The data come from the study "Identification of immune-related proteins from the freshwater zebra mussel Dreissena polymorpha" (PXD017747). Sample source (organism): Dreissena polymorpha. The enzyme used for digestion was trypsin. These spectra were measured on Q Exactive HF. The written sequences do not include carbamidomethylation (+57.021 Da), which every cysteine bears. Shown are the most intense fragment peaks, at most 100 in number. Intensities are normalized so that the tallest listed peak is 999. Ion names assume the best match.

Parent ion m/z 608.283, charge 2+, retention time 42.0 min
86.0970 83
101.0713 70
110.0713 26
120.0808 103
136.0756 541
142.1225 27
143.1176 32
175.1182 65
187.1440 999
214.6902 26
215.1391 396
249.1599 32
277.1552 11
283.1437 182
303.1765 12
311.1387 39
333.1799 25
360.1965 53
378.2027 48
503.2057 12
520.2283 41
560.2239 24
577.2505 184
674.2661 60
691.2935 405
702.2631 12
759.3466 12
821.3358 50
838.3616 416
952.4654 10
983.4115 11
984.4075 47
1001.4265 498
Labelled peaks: 187.14 is a2, 136.08 is imm. Y, 1001.43 is y8, 838.36 is y7, 691.29 is y6, 215.14 is b2, 577.25 is y5, 283.14 is int(YF-28), 120.08 is imm. F, 86.10 is imm. L/I, 101.07 is imm. Q, 175.12 is y1, 674.27 is y6-17, 360.20 is y3, 821.34 is y7-17, 378.20 is b3, 984.41 is y8-17, 520.23 is y4, 311.14 is int(YF), 249.16 is int(LY-28), 560.22 is y5-17, 303.18 is y2, 503.21 is y4-17, 277.16 is int(LY)
Hits:
- TLYFNGCGQR (confidence 99%)
Theoretical neutral mass: 1214.5502 Da
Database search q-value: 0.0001
Measured neutral mass: 1214.551 Da